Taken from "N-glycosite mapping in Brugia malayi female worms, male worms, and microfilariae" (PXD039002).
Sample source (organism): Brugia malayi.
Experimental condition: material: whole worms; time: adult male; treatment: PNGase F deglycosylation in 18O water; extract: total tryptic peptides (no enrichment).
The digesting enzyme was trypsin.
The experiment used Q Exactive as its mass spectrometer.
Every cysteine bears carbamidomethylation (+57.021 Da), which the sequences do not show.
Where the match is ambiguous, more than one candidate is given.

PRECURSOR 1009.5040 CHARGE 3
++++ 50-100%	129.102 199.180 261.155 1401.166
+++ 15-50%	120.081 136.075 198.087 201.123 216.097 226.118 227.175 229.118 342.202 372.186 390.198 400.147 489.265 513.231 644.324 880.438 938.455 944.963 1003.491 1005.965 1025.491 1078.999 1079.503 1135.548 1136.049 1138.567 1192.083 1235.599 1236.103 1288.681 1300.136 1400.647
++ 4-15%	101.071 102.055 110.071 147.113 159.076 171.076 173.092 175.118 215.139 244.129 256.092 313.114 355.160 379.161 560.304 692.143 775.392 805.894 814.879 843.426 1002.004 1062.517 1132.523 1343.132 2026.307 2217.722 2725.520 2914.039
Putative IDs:
1. LIDSQSIIFRDPSTGEELSYNTAVENK - 99%
Mods: none; Monoisotopic mass: 3025.4880 Da; Matched intensity: 72%; From protein: Calponin-homology (CH) domain-containing protein (Bm7639, A0A4E9FH07); Location: 2803-2829; Species: Brugia malayi; Precursor neutral mass: 3025.490 Da; Residues whose order the peaks leave open: S4-Q5, F9-D11, P12-E16, N21-T22
Peak assignments: 147.11 y1, 261.16 y2, 390.20 y3, 489.27 y4, 560.30 y5, 775.39 y7, 938.46 y8, 1025.49 y9, 1138.57 y10, 1079.00 y19²⁺, 1135.55 y20²⁺, 1192.08 y21²⁺, 1235.60 y22²⁺, 1343.13 y24²⁺, 1400.65 y25²⁺, 227.18 b2, 342.20 b3, 644.32 b6, 1288.68 b11, 880.44 b16²⁺, 944.96 b17²⁺, 129.10 y1-H2O, 244.13 y2-NH3, 372.19 y3-H2O, 199.18 a2, 1003.49 precursor-H2O³⁺, 159.08 int TG, 173.09 int TA, 198.09 int SQ-H2O, 201.12 int SI, 216.10 int SQ, 229.12 int ID, 379.16 int YNT, 101.07 immonium Q, 102.06 immonium E, 120.08 immonium F, 136.08 immonium Y, 1079.50 y19²⁺ isotope, 1136.05 y20²⁺ isotope, 1236.10 y22²⁺ isotope